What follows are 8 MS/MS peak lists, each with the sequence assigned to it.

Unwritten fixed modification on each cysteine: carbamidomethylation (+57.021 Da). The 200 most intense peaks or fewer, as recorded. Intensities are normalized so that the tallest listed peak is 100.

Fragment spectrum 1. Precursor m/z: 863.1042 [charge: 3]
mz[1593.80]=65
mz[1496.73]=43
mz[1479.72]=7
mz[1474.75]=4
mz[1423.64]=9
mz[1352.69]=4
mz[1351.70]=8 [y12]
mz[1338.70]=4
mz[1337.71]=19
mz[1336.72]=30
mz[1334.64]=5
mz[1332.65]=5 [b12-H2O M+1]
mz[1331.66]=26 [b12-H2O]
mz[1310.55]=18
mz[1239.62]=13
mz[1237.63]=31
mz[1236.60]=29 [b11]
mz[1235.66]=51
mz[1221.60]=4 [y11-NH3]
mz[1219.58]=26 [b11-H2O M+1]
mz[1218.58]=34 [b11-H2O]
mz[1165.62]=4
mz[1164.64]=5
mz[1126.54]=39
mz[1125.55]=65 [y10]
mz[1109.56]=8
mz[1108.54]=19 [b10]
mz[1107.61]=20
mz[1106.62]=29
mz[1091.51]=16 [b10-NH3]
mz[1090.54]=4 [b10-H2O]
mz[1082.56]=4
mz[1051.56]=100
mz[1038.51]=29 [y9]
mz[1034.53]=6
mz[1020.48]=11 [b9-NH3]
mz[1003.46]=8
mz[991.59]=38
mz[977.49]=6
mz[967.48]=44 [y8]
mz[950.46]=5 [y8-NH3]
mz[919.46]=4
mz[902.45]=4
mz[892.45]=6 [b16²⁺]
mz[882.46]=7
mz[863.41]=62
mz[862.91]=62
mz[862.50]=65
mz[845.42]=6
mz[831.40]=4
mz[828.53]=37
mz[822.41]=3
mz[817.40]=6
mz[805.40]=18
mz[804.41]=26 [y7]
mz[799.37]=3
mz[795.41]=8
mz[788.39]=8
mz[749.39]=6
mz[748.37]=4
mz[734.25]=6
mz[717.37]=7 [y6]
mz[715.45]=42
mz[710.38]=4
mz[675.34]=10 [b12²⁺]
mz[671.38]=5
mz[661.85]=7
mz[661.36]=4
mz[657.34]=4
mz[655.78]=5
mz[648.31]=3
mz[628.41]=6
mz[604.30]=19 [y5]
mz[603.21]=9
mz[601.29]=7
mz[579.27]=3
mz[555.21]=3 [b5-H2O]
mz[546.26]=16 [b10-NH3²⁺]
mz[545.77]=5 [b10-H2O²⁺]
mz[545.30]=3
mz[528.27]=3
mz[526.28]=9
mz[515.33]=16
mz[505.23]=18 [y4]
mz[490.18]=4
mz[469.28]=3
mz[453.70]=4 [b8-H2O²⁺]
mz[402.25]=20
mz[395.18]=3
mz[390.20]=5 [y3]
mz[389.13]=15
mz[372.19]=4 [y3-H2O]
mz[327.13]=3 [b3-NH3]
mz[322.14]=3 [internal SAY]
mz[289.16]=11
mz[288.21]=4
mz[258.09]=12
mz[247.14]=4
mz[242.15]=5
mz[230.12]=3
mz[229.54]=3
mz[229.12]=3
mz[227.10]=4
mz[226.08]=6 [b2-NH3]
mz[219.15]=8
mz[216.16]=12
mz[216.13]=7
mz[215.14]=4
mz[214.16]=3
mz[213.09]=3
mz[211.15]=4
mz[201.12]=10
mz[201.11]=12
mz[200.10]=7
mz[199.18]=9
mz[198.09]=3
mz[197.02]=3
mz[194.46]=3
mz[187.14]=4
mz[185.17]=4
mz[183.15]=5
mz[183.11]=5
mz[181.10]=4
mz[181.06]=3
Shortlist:
- QNTNDIHTLAQLISAYSLVDQDK - 99%
Intensity explained: 27% | Source protein: Signal recognition particle subunit SRP72 (srp72, A0AC58H971)

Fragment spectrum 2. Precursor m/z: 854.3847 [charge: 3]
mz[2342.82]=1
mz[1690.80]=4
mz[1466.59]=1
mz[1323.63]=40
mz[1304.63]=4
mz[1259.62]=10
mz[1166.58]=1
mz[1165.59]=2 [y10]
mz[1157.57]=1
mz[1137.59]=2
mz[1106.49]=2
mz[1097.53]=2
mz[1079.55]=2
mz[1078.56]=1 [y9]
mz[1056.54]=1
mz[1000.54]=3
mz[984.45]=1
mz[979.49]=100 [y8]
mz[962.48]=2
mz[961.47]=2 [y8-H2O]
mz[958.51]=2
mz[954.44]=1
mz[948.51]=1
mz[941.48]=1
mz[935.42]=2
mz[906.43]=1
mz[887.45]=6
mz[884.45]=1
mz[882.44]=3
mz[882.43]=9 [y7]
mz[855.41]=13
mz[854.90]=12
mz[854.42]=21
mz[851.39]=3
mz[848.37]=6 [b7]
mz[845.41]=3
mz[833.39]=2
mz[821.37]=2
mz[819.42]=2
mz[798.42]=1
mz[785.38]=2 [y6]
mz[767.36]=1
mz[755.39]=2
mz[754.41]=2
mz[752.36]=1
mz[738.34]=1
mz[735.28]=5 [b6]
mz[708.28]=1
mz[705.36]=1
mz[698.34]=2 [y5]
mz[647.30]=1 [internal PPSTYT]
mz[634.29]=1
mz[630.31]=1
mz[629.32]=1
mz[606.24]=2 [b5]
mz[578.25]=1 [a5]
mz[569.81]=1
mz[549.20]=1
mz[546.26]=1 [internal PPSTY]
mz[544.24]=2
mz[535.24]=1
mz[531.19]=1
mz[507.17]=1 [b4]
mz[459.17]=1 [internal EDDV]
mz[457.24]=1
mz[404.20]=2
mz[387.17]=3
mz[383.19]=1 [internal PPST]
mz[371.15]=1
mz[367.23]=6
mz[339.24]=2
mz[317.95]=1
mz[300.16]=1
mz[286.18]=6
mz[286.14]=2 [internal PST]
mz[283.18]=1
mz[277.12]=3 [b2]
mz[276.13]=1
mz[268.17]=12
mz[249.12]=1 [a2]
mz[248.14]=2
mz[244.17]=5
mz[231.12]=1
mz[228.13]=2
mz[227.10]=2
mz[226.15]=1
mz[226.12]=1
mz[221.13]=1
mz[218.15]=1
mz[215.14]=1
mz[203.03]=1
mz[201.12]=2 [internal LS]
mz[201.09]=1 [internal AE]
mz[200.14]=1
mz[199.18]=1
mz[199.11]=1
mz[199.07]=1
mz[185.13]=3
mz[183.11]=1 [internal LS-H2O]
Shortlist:
- FEDDVELSCTAESVPPSTYTWK - 99%
Intensity explained: 39% | Source protein: Carcinoembryonic antigen-related cell adhesion molecule 5 (si:ch211-264f5.6, E9QJI4)

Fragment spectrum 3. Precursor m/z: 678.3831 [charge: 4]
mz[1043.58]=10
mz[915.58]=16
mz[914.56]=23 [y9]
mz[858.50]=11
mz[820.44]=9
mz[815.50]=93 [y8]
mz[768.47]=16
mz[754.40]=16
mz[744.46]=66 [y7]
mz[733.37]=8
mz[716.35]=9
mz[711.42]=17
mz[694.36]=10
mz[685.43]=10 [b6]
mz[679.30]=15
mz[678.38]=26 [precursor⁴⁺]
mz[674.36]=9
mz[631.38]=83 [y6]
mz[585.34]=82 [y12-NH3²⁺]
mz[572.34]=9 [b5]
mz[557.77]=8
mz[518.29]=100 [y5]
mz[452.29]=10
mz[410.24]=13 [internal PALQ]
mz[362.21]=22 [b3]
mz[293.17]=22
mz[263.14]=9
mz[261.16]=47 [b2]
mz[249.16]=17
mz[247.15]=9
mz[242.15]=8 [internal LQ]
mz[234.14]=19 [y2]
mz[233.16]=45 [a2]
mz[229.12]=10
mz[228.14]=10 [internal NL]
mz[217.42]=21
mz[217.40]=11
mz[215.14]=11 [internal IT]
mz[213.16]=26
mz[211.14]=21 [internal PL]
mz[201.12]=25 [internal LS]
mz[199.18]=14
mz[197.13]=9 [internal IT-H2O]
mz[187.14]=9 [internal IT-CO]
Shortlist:
- FITPLLQSTNPALQNSAVALLGNLSK - 90%
Intensity explained: 71% | Source protein: Plakophilin 1b (pkp1b, E7FBR0)

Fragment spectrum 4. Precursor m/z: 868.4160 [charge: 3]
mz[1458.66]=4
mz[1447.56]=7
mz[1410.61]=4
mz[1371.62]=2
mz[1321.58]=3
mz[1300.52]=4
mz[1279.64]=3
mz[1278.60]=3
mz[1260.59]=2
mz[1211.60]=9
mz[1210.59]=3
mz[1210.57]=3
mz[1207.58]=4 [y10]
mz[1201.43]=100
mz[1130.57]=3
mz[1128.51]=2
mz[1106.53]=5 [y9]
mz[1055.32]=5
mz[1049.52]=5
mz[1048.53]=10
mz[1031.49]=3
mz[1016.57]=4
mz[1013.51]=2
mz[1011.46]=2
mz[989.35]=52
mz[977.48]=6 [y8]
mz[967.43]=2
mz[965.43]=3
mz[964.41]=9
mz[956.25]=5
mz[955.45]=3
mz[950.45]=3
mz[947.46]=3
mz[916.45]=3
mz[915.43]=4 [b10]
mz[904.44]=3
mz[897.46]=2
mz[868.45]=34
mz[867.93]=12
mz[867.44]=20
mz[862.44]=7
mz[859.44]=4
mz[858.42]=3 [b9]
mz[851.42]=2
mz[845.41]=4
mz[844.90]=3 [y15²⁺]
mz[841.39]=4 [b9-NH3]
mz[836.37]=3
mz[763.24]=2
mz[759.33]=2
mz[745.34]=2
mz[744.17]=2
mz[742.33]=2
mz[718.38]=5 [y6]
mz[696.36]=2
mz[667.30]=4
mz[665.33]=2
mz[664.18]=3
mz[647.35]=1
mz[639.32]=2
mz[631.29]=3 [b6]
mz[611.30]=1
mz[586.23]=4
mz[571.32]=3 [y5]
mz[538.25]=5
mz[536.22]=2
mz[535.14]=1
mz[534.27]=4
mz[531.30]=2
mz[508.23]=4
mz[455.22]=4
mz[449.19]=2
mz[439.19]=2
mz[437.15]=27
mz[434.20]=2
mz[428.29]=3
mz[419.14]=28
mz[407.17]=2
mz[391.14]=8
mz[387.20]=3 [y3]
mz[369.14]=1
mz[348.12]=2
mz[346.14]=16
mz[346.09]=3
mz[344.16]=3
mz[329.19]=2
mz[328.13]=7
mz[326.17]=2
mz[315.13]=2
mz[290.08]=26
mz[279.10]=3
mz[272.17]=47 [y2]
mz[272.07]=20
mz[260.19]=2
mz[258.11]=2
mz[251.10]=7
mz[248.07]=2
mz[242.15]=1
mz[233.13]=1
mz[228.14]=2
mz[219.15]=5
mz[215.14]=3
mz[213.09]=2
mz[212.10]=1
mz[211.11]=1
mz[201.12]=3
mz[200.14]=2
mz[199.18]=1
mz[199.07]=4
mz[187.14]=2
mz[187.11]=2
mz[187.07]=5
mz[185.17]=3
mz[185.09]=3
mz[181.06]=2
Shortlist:
- VM(ox)AQNAAGVGPPSEATECVFALDPR - 99%
Intensity explained: 12% | Source protein: Titin isoform X1 (ttn.1, A0AC58GHJ4)

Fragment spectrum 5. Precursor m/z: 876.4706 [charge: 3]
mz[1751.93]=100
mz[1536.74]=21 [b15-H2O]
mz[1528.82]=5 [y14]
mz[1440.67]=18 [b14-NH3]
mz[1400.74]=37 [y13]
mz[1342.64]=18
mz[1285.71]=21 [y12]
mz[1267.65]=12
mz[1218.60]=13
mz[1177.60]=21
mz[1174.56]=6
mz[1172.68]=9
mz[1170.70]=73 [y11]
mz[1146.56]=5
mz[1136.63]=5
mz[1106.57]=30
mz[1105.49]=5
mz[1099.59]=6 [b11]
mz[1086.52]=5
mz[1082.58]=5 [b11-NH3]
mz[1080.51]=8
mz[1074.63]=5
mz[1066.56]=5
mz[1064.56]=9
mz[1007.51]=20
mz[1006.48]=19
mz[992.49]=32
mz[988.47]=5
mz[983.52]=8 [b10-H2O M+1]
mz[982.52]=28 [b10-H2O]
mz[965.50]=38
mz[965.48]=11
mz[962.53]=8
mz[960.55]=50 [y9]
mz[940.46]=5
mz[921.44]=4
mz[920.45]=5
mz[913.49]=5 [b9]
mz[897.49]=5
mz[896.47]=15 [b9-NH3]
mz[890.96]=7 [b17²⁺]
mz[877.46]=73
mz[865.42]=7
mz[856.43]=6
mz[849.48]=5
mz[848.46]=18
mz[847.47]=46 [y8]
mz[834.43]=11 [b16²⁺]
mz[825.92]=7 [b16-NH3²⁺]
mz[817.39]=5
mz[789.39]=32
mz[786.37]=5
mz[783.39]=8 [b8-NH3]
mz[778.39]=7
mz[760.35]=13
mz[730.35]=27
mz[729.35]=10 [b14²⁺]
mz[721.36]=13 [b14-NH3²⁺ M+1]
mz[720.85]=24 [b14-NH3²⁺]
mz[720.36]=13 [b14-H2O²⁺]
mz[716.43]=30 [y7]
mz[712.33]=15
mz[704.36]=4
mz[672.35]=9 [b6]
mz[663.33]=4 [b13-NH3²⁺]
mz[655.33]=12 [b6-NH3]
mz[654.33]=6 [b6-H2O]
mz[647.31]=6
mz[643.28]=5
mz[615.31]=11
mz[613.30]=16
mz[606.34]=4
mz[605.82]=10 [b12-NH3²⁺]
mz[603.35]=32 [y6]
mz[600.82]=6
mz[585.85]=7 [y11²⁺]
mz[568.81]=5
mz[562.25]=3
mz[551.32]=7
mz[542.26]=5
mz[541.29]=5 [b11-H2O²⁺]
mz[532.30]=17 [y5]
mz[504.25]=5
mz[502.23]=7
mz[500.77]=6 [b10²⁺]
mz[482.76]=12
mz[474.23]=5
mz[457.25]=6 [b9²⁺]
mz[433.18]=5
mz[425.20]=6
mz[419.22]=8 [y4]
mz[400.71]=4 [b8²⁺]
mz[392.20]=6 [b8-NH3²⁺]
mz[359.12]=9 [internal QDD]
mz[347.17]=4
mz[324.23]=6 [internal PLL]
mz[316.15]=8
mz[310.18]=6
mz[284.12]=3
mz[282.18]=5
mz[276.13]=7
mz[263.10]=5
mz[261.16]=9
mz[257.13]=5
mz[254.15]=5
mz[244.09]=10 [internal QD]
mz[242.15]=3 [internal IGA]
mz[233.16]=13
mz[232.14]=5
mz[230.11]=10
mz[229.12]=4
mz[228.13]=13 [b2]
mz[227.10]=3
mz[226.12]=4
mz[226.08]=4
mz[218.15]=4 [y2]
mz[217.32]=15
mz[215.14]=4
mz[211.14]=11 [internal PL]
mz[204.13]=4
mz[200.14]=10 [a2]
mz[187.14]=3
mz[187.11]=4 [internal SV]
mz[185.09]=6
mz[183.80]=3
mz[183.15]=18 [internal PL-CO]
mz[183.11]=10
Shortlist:
- QVGHHIGALSVQDDPLLMLALNSAK - 99%
Intensity explained: 44% | Source protein: Nebulin isoform X1 (neb, A0AC58GGB3)

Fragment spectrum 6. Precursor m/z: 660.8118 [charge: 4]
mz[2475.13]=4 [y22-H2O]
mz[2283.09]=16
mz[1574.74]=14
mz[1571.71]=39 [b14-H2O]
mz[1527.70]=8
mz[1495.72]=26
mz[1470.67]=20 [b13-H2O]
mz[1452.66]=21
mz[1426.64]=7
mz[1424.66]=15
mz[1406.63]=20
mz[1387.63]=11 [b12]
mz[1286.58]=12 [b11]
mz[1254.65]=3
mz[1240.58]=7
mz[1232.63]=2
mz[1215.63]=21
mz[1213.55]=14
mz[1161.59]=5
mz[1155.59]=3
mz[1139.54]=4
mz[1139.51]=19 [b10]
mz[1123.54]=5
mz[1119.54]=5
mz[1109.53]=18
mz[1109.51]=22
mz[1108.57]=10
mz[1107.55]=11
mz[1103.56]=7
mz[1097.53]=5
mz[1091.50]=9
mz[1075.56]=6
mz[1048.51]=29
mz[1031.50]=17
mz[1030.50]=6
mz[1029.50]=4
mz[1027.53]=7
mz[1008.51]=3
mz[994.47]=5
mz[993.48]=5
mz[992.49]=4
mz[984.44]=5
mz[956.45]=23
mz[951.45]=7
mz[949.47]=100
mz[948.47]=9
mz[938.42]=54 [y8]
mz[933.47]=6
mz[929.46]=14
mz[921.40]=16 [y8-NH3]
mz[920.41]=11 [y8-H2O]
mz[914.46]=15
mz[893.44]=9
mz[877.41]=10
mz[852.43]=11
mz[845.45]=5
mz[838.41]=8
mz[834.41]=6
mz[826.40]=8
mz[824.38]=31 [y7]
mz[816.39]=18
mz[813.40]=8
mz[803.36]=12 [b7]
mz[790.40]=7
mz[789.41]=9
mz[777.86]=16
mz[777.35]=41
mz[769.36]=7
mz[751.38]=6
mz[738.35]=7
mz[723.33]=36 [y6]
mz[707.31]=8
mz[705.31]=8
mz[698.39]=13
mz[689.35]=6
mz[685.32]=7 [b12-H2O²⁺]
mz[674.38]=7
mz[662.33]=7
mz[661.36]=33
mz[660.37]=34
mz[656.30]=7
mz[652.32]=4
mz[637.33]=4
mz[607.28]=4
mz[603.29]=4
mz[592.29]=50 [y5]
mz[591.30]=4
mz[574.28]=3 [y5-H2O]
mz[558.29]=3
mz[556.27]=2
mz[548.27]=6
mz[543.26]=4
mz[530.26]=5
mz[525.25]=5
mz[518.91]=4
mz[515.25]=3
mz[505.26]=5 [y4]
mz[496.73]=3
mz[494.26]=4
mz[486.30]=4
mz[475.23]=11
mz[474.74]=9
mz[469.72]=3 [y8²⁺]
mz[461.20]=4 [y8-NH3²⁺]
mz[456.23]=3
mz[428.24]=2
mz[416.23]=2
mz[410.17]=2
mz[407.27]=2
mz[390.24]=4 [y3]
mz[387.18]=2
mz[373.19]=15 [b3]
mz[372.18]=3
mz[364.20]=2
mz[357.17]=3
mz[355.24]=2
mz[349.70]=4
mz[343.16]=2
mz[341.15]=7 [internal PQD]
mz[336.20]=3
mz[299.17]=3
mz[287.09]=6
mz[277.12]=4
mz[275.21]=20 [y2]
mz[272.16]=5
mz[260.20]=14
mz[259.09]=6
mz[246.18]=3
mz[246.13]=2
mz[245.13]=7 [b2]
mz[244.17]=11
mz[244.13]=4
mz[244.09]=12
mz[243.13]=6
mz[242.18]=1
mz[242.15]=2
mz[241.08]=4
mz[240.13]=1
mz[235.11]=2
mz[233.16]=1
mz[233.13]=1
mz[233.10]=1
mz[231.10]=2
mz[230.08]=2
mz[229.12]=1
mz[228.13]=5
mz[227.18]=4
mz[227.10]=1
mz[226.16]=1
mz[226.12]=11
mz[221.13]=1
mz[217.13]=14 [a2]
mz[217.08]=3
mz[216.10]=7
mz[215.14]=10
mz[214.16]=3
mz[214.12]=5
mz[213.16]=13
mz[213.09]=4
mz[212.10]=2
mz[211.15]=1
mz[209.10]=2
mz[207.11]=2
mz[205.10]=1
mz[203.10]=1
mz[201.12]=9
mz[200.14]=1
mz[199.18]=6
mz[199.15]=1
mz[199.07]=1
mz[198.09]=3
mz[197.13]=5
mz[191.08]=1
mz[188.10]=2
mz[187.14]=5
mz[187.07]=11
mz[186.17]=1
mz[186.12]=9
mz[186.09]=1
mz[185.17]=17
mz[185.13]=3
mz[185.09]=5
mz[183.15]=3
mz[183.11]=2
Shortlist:
- FPQDSLDAHQFTTTINTMSDDKK - 99%
Intensity explained: 25%

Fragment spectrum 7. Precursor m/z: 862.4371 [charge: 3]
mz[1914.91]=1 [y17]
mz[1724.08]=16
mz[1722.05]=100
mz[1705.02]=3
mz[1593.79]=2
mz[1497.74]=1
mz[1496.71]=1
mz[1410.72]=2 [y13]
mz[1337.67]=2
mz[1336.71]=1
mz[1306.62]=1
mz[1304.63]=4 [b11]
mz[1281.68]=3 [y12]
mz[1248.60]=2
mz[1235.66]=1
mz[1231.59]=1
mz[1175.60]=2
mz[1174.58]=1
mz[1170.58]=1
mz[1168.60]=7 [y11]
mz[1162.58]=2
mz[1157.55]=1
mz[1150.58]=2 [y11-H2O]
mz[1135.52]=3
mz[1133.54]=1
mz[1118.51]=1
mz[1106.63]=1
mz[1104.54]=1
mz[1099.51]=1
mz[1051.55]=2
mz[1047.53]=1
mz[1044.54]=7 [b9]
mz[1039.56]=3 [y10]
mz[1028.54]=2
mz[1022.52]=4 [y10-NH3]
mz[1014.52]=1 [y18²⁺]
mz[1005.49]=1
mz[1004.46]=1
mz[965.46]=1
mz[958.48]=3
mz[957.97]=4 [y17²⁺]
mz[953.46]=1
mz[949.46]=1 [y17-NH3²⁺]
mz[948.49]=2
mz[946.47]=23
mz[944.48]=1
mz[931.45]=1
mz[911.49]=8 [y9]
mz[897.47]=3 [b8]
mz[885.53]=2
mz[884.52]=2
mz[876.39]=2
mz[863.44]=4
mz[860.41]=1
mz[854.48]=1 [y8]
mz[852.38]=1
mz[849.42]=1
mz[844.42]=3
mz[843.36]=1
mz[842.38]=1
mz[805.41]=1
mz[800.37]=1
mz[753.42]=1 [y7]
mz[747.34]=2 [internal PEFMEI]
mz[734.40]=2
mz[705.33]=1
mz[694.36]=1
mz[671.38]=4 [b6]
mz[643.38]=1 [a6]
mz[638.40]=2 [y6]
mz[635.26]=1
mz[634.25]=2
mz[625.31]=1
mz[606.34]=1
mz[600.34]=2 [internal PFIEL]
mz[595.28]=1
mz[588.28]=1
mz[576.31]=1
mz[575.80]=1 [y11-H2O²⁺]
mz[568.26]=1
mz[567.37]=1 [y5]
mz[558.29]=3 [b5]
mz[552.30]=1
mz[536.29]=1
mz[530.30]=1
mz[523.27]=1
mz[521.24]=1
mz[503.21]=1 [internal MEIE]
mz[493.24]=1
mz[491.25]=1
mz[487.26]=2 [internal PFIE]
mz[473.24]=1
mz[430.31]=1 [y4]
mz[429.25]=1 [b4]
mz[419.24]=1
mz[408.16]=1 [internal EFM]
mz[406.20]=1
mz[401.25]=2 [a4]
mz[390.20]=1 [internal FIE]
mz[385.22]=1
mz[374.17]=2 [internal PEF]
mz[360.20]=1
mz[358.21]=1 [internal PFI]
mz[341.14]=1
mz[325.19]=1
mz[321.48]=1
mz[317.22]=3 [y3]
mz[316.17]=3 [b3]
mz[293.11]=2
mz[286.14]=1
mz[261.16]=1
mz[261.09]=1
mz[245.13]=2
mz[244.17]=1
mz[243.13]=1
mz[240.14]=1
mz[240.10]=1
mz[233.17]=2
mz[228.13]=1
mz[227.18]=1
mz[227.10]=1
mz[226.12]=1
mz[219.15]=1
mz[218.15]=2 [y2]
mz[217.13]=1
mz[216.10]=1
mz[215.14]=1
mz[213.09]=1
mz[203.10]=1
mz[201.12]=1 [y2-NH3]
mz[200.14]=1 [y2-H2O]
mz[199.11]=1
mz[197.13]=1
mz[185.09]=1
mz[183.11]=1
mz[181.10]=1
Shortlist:
- APFIELPEFMEIEQGTDAHIVAK - 99%
Intensity explained: 27% | Source protein: Titin isoform X1 (ttn.1, A0AC58GHJ4)

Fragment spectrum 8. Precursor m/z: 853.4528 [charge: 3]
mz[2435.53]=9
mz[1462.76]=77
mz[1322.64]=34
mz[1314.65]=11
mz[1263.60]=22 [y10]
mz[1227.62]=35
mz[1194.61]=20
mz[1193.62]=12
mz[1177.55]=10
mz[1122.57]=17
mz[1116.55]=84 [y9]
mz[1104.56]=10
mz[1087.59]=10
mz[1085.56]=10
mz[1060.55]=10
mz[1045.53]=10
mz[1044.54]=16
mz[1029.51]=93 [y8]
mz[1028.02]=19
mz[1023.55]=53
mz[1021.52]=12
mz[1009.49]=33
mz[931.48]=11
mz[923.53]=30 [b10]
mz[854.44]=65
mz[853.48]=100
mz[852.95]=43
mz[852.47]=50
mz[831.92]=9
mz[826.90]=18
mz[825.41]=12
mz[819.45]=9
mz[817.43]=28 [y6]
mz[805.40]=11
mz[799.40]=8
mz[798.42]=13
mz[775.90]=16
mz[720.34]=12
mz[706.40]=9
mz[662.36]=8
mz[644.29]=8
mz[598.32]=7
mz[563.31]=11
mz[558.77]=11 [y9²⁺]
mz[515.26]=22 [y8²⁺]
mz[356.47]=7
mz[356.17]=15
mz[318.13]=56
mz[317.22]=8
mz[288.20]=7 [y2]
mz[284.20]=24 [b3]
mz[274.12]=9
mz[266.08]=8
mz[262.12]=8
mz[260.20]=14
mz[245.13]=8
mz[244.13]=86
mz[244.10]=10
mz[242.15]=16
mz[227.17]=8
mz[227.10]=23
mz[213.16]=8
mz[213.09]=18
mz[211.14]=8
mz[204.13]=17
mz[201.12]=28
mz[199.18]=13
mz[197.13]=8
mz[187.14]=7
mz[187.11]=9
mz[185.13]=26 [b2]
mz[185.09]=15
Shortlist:
- ALVGAVNAQVLASTFSPDSQQWIR - 90%
Intensity explained: 22% | Source protein: D-3-phosphoglycerate dehydrogenase (phgdh, F1QEY8)

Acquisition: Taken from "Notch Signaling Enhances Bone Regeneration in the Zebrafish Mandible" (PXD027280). The sample derives from Danio rerio. Digestion: trypsin. Source instrument: Q Exactive HF. Fragment m/z values are singly charged equivalents where a charge could be assigned, and as recorded otherwise.